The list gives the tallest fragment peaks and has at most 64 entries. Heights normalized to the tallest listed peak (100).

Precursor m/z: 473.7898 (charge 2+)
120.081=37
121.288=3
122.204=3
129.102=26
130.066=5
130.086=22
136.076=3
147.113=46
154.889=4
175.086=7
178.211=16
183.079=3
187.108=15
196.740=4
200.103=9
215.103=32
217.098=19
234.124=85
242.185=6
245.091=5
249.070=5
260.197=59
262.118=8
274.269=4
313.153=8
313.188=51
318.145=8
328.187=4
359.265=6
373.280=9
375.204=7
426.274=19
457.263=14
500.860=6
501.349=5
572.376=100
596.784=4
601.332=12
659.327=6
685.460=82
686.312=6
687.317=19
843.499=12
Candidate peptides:
- NFIAQLIK: 0.99
Modified residues: none; Explained intensity: 71%; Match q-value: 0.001; Taxon: Trichoplusia ni; Order not fixed by the main ion series: N1-F2, A4-Q5
Peaks accounted for:
y1	147.113
y2	260.197
y3	373.280
y5	572.376
y6	685.460
b2	262.118
b3	375.204
y1-H2O	129.102
y1-NH3	130.086
y2-H2O	242.185
b2-NH3	245.091
a2	234.124
internal-AQ	200.103
internal-IAQ	313.188
internal-IAQL	426.274
immonium F	120.081

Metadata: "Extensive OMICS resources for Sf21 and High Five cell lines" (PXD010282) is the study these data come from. Organisms in this study: Spodoptera frugiperda and Trichoplusia ni. Sample conditions: strain: High Five; material: cells; extract: tryptic peptides, high pH reversed-phase prefractionated; method: MaxQuant Andromeda peak list, HCD FTMS. Digest: trypsin. These are deconvoluted peaks, so an ion of higher charge, the precursor included, can appear at its 1+ m/z.